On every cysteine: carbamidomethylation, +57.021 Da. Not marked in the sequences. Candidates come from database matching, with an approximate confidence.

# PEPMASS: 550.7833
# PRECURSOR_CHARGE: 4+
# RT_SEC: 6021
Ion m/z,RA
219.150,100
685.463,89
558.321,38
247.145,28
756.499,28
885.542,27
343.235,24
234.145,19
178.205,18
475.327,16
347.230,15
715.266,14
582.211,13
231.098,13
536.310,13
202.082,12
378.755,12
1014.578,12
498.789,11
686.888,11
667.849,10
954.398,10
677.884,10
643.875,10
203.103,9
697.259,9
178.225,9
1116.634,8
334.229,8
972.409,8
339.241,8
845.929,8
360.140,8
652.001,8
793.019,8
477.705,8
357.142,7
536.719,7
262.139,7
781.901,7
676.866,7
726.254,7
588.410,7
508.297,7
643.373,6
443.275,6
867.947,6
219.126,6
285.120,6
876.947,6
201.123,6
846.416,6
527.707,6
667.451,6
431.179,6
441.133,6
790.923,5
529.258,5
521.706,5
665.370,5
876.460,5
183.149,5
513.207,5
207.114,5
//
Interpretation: VFSNGADLSGITEEAPLKLSK + an aluminium ion in place of three protons (+23.958 Da) (site open)
P(correct): 90%
Measured neutral mass: 2199.104 Da
Ion assignments: 234.145 -> y2+ | 347.230 -> y3+ | 475.327 -> y4+ | 588.410 -> y5+ | 685.463 -> y6+ | 343.235 -> y6++ | 756.499 -> y7+ | 378.755 -> y7++ | 885.542 -> y8+ | 443.275 -> y8++ | 1014.578 -> y9+ | 558.321 -> y10++ | 643.373 -> y12++ | 686.888 -> y13++ | 876.947 -> y17++ | 652.001 -> y19+++ | 247.145 -> b2+ | 715.266 -> b7+ | 972.409 -> b10+ | 667.451 -> y6-H2O+ | 334.229 -> y6-H2O++ | 498.789 -> y9-H2O++ | 677.884 -> y13-H2O++ | 867.947 -> y17-H2O++ | 697.259 -> b7-H2O+ | 954.398 -> b10-H2O+ | 219.150 -> a2+ | 201.123 -> int LS | 202.082 -> int SN | 203.103 -> int TE-CO | 231.098 -> int TE | 339.241 -> int PLK | 360.140 -> int TEE | 431.179 -> int TEEA | 643.875 -> y12++ isotope

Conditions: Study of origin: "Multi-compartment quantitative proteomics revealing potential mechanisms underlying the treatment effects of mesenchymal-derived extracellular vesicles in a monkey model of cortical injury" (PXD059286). This one is from Macaca mulatta. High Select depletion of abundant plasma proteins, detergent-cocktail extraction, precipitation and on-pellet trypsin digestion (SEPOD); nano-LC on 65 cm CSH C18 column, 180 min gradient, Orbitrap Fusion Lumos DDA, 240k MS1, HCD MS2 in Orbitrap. Conditions of this sample: material: depleted plasma; health: cortical injury of primary motor cortex; time: 14 days after injury (before second infusion). The digestion used trypsin. Acquisition: HCD on Orbitrap Fusion Lumos.